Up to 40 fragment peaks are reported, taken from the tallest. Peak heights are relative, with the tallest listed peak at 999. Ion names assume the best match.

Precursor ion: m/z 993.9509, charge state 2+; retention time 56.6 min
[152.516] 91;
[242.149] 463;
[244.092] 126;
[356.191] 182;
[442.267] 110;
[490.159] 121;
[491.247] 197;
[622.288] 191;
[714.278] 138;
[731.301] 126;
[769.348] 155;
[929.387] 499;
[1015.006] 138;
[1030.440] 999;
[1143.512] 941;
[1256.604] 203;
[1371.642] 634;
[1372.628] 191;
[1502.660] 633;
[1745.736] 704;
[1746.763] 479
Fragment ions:
491.25: y4
622.29: y5 +M
769.35: y6 +F
929.39: y7 +C[+57.0215]
1030.44: y8 +T
1143.51: y9 +I
1256.60: y10 +I
1371.64: y11 +D
1502.66: y12 +M
1745.74: y14 +NE
242.15: b2 +IQ
356.19: b3 +N
731.30: b6 +EMD
714.28: b6-17
244.09: int(NE)
490.16: int(NEMD)
Suggested sequence: IQNEMDIITC[+57.0215]FMENTK
Chance of being right: 0.99
Modified residues: carbamidomethylation on C10
Monoisotopic mass: 1985.8897 Da
Matched intensity: 86%
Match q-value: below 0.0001
Source protein: Venom dipeptidyl peptidase 4 (NEZAVI_LOCUS2563, A0A9P0E667)
Species: Nezara viridula
Observed mass: 1985.887 Da
Order not shown by the fragments: I1-Q2, E13-K16

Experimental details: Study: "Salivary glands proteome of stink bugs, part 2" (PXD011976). Material from Nezara viridula was analysed. Sample conditions: material: salivary glands; sex and stage: mature female; extract: soluble protein extract, trypsin digest. Proteins were cut into peptides with trypsin. The mass spectrometer was Q Exactive Plus.